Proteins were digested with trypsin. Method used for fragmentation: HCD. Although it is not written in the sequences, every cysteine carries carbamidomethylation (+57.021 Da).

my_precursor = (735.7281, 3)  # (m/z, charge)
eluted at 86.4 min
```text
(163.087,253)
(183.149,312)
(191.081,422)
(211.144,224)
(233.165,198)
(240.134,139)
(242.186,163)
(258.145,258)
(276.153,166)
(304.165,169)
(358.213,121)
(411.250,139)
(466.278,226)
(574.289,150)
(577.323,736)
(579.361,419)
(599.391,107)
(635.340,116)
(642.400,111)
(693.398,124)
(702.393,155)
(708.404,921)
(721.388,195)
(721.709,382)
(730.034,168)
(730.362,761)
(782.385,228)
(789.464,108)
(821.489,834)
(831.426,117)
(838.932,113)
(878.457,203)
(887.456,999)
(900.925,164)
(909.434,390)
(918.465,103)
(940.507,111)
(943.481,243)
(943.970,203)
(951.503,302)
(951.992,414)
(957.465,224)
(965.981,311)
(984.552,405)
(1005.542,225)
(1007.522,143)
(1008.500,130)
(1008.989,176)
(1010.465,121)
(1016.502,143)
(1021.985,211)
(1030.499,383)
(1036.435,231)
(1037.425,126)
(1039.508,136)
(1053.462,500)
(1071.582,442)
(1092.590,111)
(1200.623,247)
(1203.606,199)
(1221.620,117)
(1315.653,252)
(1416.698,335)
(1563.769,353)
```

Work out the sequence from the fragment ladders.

The neutral mass is 2204.162 Da for the 3+ precursor at m/z 735.7281.

Reading the y ions from the C-terminus, with water plus a proton (19.018) as the start:
y? 466.278: +447.260 = a gap of unknown composition
y? 579.361: +113.083 = L/I
y? 708.404: +129.043 = E
y? 821.489: +113.085 = L/I
y? 984.552: +163.063 = Y
y? 1071.582: +87.030 = S
y? 1200.623: +129.041 = E
y? 1315.653: +115.030 = D
y? 1416.698: +101.045 = T
y? 1563.769: +147.071 = F
Spacing between the final y ion and MH+: 641.40 = a gap of unknown composition

From a start of one proton (1.007), the b ions read from the N-terminal end:
b1 191.081: +190.074 = F with the terminal +43.01
b2 304.165: +113.084 = L/I
b? 642.400: +338.235 = a gap of unknown composition
b? 789.464: +147.064 = F
b? 1005.542: +216.078 = a gap that fits D + T, or E + S (order open)
b? 1221.620: +216.078 = a gap that fits D + T, or E + S (order open)

The steps fix (+43.01)-FL[338.235 Da]FTDESYLEL[447.260 Da], where a mass stands for residues that they leave open. L is written for L/I.

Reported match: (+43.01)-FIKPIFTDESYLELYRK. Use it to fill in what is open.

The gap of 338.235 is KPI, calculated 338.232.
The gap of 447.260 is YRK, calculated 447.259.
Peptide mass: 2204.152 Da (calculated).

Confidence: near certain, 99%
Peak assignments:
163.087,a1
183.149,internal PI-CO
191.081,b1
211.144,internal PI
242.186,internal IK
304.165,b2
358.213,internal PIF
411.250,y6++
466.278,y3
574.289,internal PIFTD
579.361,y4
642.400,b5
708.404,y5
782.385,y12++
789.464,b6
821.489,y6
838.932,y13++
878.457,y14-H2O++
887.456,y14++
951.503,y15++
984.552,y7
1005.542,b8
1071.582,y8
1200.623,y9
1203.606,b10-H2O
1221.620,b10
1315.653,y10
1416.698,y11
1563.769,y12